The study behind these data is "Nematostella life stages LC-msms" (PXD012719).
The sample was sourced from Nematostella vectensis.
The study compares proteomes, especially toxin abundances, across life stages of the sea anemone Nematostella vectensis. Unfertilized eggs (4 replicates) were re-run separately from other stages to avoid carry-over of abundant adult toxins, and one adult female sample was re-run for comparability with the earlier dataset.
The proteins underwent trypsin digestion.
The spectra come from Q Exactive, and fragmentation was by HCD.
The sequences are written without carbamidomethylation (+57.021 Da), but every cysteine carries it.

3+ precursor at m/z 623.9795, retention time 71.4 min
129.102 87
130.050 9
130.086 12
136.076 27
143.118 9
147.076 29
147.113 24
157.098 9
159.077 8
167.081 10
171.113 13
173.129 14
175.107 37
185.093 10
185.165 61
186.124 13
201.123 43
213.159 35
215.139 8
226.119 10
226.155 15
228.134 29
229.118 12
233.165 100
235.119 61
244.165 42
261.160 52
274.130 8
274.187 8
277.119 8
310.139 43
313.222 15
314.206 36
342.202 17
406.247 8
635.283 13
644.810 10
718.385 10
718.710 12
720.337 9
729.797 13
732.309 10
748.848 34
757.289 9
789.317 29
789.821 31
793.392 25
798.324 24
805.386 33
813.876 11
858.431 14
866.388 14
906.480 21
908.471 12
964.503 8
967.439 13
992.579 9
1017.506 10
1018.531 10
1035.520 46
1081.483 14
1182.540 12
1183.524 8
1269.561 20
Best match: IFIGGLSTNTSEEDMKK (prob. 0.99)
PTMs: none; Molecular formula: C80H132N20O29S; Share of listed intensity explained: 34%; Cleavages seen: 10 of 16; Protein match: RRM domain-containing protein (NEMVEDRAFT_v1g108947, A7S8S5); Species: Nematostella vectensis; Stretches of unproven order: I1-F2, G5-L6, S11-D14, M15-K16
What each peak is: 233.165 a2, 129.102 y1-18, 261.160 b2, 748.848 y14^2, 805.386 y15^2, 228.134 int IGG, 147.113 y1, 1269.561 y11, 866.388 y7, 1081.483 y9, 967.439 y8, 635.283 y11^2, 130.086 y1-17, 1182.540 y10, 720.337 y13^2, 406.247 y3